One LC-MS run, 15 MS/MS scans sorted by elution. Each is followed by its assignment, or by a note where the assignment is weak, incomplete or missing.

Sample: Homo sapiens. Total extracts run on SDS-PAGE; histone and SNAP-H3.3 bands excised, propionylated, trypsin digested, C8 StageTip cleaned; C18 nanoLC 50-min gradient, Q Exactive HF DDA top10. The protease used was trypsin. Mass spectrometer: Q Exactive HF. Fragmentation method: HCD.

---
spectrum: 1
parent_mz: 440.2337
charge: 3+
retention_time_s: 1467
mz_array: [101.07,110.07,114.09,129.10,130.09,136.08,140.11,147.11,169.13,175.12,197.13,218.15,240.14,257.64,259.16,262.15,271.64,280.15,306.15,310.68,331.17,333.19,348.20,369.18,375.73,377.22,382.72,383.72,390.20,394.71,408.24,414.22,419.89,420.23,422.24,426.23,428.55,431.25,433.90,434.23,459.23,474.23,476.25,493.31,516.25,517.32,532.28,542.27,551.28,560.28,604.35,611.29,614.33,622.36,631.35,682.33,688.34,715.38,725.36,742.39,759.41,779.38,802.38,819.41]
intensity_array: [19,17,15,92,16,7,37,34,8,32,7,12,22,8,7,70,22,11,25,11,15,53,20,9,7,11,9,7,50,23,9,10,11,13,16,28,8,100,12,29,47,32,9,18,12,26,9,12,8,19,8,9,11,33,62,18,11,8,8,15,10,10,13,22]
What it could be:
1) RSSQTQNK(+56.03)ASR, fairly confident, 90%
Bond coverage: 8 of 10
Annotation:
175.12 → y1+
262.15 → y2+
333.19 → y3+
517.32 → y4+
259.16 → y4++
631.35 → y5+
759.41 → y6+
331.17 → b3+
459.23 → b4+
560.28 → b5+
688.34 → b6+
802.38 → b7+
614.33 → y5-NH3+
742.39 → y6-NH3+
542.27 → b5-H2O+
271.64 → b5-H2O++
532.28 → a5+
434.23 → p-H2O+++
101.07 → imm. Q

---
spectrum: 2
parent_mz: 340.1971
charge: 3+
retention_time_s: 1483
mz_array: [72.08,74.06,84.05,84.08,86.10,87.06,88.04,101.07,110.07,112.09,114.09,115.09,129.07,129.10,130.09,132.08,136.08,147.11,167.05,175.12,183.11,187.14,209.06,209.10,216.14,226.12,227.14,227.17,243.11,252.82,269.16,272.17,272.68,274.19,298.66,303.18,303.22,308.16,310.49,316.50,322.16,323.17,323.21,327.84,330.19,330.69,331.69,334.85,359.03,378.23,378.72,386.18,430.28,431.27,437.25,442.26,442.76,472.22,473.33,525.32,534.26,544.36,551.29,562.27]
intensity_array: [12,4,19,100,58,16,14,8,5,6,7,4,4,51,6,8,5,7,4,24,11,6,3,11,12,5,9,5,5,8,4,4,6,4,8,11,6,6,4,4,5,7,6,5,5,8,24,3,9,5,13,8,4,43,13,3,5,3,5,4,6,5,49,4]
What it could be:
1) NQQTIGARK at M+3, confident, 98%
Bond coverage: 6 of 8
Annotation:
147.11 → y1+
74.06 → y1++
303.22 → y2+
431.27 → y4+
216.14 → y4++
544.36 → y5+
272.68 → y5++
323.21 → y6++
243.11 → b2+
472.22 → b4+
129.10 → y1-H2O+
130.09 → y1-NH3+
378.23 → y7-H2O++
378.72 → y7-NH3++
442.26 → y8-H2O++
442.76 → y8-NH3++
87.06 → a1+
84.05 → imm. Q-NH3
84.08 → imm. K-NH3
86.10 → imm. L/I
101.07 → imm. Q
112.09 → imm. R-NH3

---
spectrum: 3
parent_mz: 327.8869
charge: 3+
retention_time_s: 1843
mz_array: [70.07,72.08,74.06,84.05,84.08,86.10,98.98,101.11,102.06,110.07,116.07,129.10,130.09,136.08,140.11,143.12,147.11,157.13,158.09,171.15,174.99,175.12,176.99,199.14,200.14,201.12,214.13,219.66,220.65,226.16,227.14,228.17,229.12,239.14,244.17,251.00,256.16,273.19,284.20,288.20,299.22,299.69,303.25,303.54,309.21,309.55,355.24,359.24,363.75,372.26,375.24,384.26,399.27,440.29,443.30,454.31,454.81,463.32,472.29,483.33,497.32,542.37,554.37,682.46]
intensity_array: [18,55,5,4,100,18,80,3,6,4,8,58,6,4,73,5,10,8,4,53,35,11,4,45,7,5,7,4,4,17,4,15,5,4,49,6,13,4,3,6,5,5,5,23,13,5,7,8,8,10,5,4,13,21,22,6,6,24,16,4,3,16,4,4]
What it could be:
1) K(+56.03)AK(+56.03)VAKPK, fairly confident, 85%
2) (+56.03)-KAK(+56.03)VAKPK, doubtful, 5%
The peaks do not settle the modification site.
Bond coverage: 7 of 7
Annotation (first sequence):
147.11 → y1+
74.06 → y1++
244.17 → y2+
372.26 → y3+
443.30 → y4+
542.37 → y5+
363.75 → y6++
399.27 → y7++
440.29 → b3+
220.65 → b3++
129.10 → y1-H2O+
130.09 → y1-NH3+
226.16 → y2-H2O+
227.14 → y2-NH3+
355.24 → y3-NH3+
239.14 → b2-NH3+
157.13 → a1+
228.17 → a2+
483.33 → internal K(+56.03)VAK
70.07 → imm. P
72.08 → imm. V
84.08 → imm. K-NH3
101.11 → imm. K

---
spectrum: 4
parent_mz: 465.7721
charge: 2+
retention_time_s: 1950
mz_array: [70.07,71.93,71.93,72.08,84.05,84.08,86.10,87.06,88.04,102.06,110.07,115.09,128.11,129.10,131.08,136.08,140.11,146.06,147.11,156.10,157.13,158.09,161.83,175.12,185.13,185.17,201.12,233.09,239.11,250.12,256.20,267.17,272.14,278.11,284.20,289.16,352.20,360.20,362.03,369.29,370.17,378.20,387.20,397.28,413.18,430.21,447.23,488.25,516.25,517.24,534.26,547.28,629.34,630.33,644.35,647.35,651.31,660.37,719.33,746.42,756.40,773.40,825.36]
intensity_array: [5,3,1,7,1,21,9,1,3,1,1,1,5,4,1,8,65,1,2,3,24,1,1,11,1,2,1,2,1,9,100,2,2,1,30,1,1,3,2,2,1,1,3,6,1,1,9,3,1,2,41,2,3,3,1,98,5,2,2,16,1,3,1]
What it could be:
1) K(+56.03)VISSANR, leaning, 80%
2) (+56.03)-KVISSANR, doubtful, 10%
The peaks do not settle the modification site.
Annotation (first sequence):
175.12 → y1+
289.16 → y2+
360.20 → y3+
447.23 → y4+
534.26 → y5+
647.35 → y6+
746.42 → y7+
284.20 → b2+
397.28 → b3+
158.09 → y1-NH3+
272.14 → y2-NH3+
430.21 → y4-NH3+
516.25 → y5-H2O+
517.24 → y5-NH3+
629.34 → y6-H2O+
630.33 → y6-NH3+
267.17 → b2-NH3+
157.13 → a1+
256.20 → a2+
369.29 → a3+
201.12 → internal IS
72.08 → imm. V
86.10 → imm. L/I
87.06 → imm. N

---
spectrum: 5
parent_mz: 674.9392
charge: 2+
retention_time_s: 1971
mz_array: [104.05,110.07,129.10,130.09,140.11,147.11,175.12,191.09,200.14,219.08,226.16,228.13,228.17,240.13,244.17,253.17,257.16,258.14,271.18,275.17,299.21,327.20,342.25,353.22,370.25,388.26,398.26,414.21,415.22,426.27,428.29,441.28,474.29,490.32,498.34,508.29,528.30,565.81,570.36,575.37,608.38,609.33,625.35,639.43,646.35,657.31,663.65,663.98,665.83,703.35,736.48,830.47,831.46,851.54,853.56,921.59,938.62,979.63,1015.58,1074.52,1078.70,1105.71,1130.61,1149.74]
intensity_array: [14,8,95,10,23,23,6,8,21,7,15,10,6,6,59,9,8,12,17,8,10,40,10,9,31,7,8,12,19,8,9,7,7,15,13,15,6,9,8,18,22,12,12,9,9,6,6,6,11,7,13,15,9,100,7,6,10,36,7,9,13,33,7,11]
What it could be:
1) AKAVKPK(+56.03)AAK(+56.03)PK, fairly confident, 90%
Bond coverage: 9 of 11
Annotation:
147.11 → y1+
244.17 → y2+
428.29 → y3+
570.36 → y5+
851.54 → y7+
426.27 → y7++
979.63 → y8+
490.32 → y8++
1078.70 → y9+
1149.74 → y10+
575.37 → y10++
639.43 → y11++
200.14 → b2+
271.18 → b3+
370.25 → b4+
498.34 → b5+
921.59 → b9+
1105.71 → b10+
129.10 → y1-H2O+
130.09 → y1-NH3+
226.16 → y2-H2O+
253.17 → b3-H2O+
353.22 → b4-NH3+
342.25 → a4+
228.17 → internal VK
299.21 → internal KAV
327.20 → internal K(+56.03)AA
608.38 → internal PK(+56.03)AAK(+56.03)

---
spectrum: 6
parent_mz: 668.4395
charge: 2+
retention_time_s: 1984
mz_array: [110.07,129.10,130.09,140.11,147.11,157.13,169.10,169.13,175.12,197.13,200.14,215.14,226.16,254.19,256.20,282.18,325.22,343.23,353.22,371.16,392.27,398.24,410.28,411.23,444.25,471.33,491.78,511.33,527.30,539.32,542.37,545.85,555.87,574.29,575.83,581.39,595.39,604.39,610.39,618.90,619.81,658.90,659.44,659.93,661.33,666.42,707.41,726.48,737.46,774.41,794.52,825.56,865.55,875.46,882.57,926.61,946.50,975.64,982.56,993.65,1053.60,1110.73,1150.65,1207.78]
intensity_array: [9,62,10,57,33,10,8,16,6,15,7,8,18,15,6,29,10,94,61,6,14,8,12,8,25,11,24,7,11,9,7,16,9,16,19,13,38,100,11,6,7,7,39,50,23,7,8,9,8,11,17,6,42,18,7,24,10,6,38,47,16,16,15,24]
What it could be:
1) KPK(+56.03)TVK(+56.03)AKPVK, fairly confident, 90%
Bond coverage: 10 of 10
Annotation:
147.11 → y1+
343.23 → y3+
471.33 → y4+
542.37 → y5+
726.48 → y6+
825.56 → y7+
926.61 → y8+
1110.73 → y9+
555.87 → y9++
1207.78 → y10+
604.39 → y10++
226.16 → b2+
410.28 → b3+
511.33 → b4+
610.39 → b5+
794.52 → b6+
865.55 → b7+
993.65 → b8+
545.85 → b9++
595.39 → b10++
129.10 → y1-H2O+
130.09 → y1-NH3+
325.22 → y3-H2O+
392.27 → b3-H2O+
975.64 → b8-H2O+
659.44 → p-H2O++
659.93 → p-NH3++
169.13 → internal PV-CO
197.13 → internal PV
200.14 → internal AK
254.19 → internal PK(+56.03)-CO
282.18 → internal PK(+56.03)
666.42 → internal PK(+56.03)TVK(+56.03)
737.46 → internal PK(+56.03)TVK(+56.03)A

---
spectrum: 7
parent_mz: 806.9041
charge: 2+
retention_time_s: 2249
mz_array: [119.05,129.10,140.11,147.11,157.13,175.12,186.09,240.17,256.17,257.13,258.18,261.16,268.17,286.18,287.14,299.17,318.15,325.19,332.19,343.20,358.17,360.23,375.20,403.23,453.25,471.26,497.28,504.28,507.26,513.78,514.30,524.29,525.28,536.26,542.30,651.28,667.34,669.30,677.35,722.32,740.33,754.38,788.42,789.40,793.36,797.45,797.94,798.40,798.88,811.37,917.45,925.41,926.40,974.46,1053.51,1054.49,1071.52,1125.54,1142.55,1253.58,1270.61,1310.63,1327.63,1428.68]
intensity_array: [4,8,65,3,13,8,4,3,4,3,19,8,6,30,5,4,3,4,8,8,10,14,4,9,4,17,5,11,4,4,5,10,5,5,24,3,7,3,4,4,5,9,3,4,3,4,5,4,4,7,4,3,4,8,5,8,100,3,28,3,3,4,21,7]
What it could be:
1) K(+56.03)TGQAPGYSYTAANK, fairly confident, 90%
Bond coverage: 14 of 14
Annotation:
147.11 → y1+
261.16 → y2+
332.19 → y3+
403.23 → y4+
504.28 → y5+
667.34 → y6+
754.38 → y7+
917.45 → y8+
974.46 → y9+
1071.52 → y10+
536.26 → y10++
1142.55 → y11+
1270.61 → y12+
1327.63 → y13+
1428.68 → y14+
286.18 → b2+
343.20 → b3+
471.26 → b4+
542.30 → b5+
129.10 → y1-H2O+
1053.51 → y10-H2O+
1054.49 → y10-NH3+
1253.58 → y12-NH3+
268.17 → b2-H2O+
325.19 → b3-H2O+
453.25 → b4-H2O+
524.29 → b5-H2O+
157.13 → a1+
258.18 → a2+
514.30 → a5+
186.09 → internal GQ
257.13 → internal GQA
287.14 → internal TGQ
318.15 → internal PGY
358.17 → internal TGQA

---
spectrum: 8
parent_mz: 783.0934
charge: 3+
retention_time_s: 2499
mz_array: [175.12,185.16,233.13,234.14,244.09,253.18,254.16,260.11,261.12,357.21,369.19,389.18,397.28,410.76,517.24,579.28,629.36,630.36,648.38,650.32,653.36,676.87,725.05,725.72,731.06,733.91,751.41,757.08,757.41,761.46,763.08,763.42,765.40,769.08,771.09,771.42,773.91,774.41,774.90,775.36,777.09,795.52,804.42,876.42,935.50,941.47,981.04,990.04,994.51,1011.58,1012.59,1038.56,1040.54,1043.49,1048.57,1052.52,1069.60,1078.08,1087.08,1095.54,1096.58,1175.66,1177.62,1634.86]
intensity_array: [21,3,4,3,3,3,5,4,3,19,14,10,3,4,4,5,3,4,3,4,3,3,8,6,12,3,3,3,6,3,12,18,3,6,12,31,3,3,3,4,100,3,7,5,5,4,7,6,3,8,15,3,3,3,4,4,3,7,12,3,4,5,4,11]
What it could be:
1) RPDQQLQGEGK(+56.03)IIDRRPER, doubtful, 35%
Annotation:
175.12 → y1+
357.21 → y5++
648.38 → y10++
990.04 → y16++
731.06 → y18+++
254.16 → b2+
369.19 → b3+
1052.52 → b9+
1634.86 → b14+
1087.08 → b18++
981.04 → y16-H2O++
1038.56 → y17-H2O++
751.41 → b13-H2O++
1078.08 → b18-H2O++
777.09 → p-H2O+++
244.09 → internal DQ

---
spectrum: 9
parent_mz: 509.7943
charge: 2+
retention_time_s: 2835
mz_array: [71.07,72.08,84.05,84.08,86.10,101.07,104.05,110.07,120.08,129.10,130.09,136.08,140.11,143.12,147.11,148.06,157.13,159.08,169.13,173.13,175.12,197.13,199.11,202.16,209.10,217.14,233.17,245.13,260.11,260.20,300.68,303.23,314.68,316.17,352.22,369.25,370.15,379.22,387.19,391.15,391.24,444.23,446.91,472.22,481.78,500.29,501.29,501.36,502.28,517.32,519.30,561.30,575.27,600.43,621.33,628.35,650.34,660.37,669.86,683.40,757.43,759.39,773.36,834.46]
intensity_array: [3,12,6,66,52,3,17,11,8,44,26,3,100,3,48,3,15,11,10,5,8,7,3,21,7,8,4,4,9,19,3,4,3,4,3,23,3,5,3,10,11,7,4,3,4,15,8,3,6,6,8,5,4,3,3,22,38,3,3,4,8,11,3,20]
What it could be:
1) K(+56.03)K(+56.03)MQMLK, leaning, 70%
2) (+56.03)-KK(+56.03)MQMLK, doubtful, 20%
The peaks do not settle the modification site.
Annotation (first sequence):
147.11 → y1+
260.20 → y2+
391.24 → y3+
519.30 → y4+
650.34 → y5+
834.46 → y6+
369.25 → b2+
500.29 → b3+
628.35 → b4+
314.68 → b4++
759.39 → b5+
129.10 → y1-H2O+
130.09 → y1-NH3+
501.29 → y4-H2O+
502.28 → y4-NH3+
352.22 → b2-NH3+
157.13 → a1+
217.14 → internal ML-CO
245.13 → internal ML
260.11 → internal MQ
316.17 → internal K(+56.03)M
391.15 → internal MQM
444.23 → internal K(+56.03)MQ
575.27 → internal K(+56.03)MQM
84.05 → imm. Q-NH3
84.08 → imm. K-NH3
86.10 → imm. L/I
101.07 → imm. Q
104.05 → imm. M

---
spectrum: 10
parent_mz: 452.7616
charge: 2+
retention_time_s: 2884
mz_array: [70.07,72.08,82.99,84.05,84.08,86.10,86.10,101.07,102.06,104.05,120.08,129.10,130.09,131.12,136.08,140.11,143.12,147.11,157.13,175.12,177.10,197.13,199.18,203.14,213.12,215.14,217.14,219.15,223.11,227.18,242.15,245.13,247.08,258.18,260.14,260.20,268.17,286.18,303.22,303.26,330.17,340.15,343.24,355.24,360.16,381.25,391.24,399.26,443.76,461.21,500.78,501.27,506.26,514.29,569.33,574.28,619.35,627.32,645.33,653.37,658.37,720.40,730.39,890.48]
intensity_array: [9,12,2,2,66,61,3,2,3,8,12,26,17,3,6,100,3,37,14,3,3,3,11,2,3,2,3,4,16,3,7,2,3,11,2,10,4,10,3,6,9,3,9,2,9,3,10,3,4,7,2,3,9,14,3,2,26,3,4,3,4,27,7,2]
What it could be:
1) K(+56.03)TLDMIK, leaning, 75%
2) (+56.03)-KTLDMIK, doubtful, 15%
The peaks do not settle the modification site.
Annotation (first sequence):
147.11 → y1+
260.20 → y2+
391.24 → y3+
506.26 → y4+
619.35 → y5+
720.40 → y6+
286.18 → b2+
399.26 → b3+
514.29 → b4+
645.33 → b5+
129.10 → y1-H2O+
130.09 → y1-NH3+
268.17 → b2-H2O+
381.25 → b3-H2O+
627.32 → b5-H2O+
157.13 → a1+
258.18 → a2+
443.76 → p-H2O++
197.13 → internal TL-H2O
215.14 → internal TL
217.14 → internal MI-CO
245.13 → internal MI
247.08 → internal DM
330.17 → internal TLD
360.16 → internal LDM
461.21 → internal TLDM
84.08 → imm. K-NH3
86.10 → imm. L/I
104.05 → imm. M

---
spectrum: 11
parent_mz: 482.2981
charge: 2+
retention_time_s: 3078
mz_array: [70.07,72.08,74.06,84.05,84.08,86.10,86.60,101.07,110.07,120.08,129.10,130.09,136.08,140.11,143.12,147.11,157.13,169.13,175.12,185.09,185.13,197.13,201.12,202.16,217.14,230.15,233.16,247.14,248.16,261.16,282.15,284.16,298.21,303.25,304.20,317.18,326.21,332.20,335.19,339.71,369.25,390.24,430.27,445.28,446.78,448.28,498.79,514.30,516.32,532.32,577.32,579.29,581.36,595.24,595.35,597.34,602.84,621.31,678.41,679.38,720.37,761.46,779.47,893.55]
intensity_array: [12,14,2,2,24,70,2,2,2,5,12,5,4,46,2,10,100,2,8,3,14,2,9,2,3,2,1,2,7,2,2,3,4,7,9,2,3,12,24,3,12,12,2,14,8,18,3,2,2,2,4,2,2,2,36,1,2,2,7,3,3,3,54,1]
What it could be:
1) AIK(+56.03)FLSTK, fairly confident, 90%
Bond coverage: 7 of 7
Annotation:
147.11 → y1+
248.16 → y2+
335.19 → y3+
448.28 → y4+
595.35 → y5+
779.47 → y6+
390.24 → y6++
446.78 → y7++
185.13 → b2+
369.25 → b3+
516.32 → b4+
129.10 → y1-H2O+
130.09 → y1-NH3+
230.15 → y2-H2O+
317.18 → y3-H2O+
430.27 → y4-H2O+
761.46 → y6-H2O+
157.13 → a2+
201.12 → internal LS
233.16 → internal FL-CO
261.16 → internal FL
298.21 → internal IK(+56.03)
304.20 → internal K(+56.03)F-CO
332.20 → internal K(+56.03)F
445.28 → internal IK(+56.03)F
532.32 → internal K(+56.03)FLS
74.06 → imm. T
84.08 → imm. K-NH3
86.10 → imm. L/I
120.08 → imm. F

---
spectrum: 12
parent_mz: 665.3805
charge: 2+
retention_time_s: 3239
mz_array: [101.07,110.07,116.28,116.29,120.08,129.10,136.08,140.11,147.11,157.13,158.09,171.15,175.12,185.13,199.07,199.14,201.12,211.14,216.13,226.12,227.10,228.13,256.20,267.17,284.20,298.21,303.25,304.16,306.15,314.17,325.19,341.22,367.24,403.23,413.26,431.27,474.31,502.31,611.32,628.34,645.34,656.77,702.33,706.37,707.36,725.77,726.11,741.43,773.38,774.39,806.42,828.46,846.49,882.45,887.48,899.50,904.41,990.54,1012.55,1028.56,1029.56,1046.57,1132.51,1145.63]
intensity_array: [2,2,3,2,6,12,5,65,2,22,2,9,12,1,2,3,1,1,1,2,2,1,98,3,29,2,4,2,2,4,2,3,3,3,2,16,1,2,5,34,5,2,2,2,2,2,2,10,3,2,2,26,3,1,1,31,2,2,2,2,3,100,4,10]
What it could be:
1) K(+56.03)VFASLPQVER, fairly confident, 85%
Bond coverage: 9 of 10
Annotation:
175.12 → y1+
304.16 → y2+
403.23 → y3+
628.34 → y5+
741.43 → y6+
828.46 → y7+
899.50 → y8+
1046.57 → y9+
1145.63 → y10+
284.20 → b2+
431.27 → b3+
502.31 → b4+
158.09 → y1-NH3+
611.32 → y5-NH3+
1028.56 → y9-H2O+
267.17 → b2-NH3+
413.26 → b3-H2O+
157.13 → a1+
256.20 → a2+
474.31 → a4+
201.12 → internal SL
211.14 → internal LP
226.12 → internal PQ
228.13 → internal QV
306.15 → internal FAS
325.19 → internal PQV
101.07 → imm. Q
120.08 → imm. F

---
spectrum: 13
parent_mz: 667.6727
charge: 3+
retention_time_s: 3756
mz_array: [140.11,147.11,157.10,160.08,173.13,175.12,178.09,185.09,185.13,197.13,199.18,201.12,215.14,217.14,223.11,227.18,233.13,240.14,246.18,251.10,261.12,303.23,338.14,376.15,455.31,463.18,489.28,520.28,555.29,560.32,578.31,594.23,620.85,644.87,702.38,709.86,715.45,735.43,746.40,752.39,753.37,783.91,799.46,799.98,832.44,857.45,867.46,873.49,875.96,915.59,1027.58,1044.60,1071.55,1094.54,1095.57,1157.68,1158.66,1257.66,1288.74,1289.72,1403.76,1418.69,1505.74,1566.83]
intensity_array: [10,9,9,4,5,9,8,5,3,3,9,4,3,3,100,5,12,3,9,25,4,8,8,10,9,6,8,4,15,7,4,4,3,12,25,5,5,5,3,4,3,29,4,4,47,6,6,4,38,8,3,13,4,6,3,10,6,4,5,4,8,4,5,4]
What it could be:
1) SYSPYDMLESIRK(+56.03)EVK, fairly confident, 85%
Bond coverage: 9 of 15
Annotation:
147.11 → y1+
246.18 → y2+
715.45 → y5+
1157.68 → y9+
1288.74 → y10+
644.87 → y10++
1403.76 → y11+
702.38 → y11++
1566.83 → y12+
783.91 → y12++
832.44 → y13++
555.29 → y13+++
875.96 → y14++
251.10 → b2+
338.14 → b3+
1027.58 → y8-NH3+
223.11 → a2+
157.10 → internal SP-CO
173.13 → internal SI-CO
185.09 → internal SP
201.12 → internal SI
233.13 → internal PY-CO
261.12 → internal PY
376.15 → internal PYD
463.18 → internal SPYD

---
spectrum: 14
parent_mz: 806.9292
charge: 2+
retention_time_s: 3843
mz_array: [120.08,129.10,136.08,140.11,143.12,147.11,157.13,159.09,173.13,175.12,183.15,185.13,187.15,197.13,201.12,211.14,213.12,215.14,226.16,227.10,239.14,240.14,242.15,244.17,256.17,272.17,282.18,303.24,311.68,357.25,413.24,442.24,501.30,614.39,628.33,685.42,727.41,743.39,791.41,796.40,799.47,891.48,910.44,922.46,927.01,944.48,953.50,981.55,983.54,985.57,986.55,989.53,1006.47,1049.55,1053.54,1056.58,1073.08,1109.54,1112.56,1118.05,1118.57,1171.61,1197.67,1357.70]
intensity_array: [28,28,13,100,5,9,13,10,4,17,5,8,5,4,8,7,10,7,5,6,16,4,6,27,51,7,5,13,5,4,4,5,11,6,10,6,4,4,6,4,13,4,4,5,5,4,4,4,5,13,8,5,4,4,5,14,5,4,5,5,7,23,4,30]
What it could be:
1) AK(+56.03)WDAWNALGSLPK, fairly confident, 90%
Bond coverage: 10 of 13
Annotation:
147.11 → y1+
244.17 → y2+
357.25 → y3+
501.30 → y5+
614.39 → y6+
685.42 → y7+
799.47 → y8+
1056.58 → y10+
1171.61 → y11+
1357.70 → y12+
256.17 → b2+
442.24 → b3+
1112.56 → b9+
129.10 → y1-H2O+
226.16 → y2-H2O+
239.14 → b2-NH3+
242.15 → internal ALG
159.09 → imm. W

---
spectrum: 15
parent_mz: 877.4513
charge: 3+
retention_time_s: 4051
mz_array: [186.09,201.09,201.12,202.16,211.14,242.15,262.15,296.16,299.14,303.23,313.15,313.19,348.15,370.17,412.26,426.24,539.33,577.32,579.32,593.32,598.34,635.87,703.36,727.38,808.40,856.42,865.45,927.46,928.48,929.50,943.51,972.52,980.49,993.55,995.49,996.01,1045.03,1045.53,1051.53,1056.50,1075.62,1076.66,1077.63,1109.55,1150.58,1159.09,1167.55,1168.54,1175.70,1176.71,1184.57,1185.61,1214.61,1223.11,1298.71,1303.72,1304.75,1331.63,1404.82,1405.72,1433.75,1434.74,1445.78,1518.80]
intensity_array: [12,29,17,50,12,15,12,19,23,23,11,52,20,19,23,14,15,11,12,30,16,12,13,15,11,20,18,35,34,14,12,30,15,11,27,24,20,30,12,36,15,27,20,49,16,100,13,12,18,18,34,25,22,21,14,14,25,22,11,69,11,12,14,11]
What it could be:
1) K(+56.03)QVEVFRQNLFQEAEEFLYR at M+1, leaning, 75%
Annotation:
598.34 → y4+
727.38 → y5+
856.42 → y6+
927.46 → y7+
1056.50 → y8+
1184.57 → y9+
1331.63 → y10+
995.49 → y15++
1045.03 → y16++
1109.55 → y17++
1159.09 → y18++
1223.11 → y19++
313.19 → b2+
412.26 → b3+
593.32 → b9++
1298.71 → b10+
1445.78 → b11+
1150.58 → y18-NH3++
1214.61 → y19-NH3++
296.16 → b2-NH3+
262.15 → b4-H2O++
201.09 → internal EA
1045.53 → y16++ 13C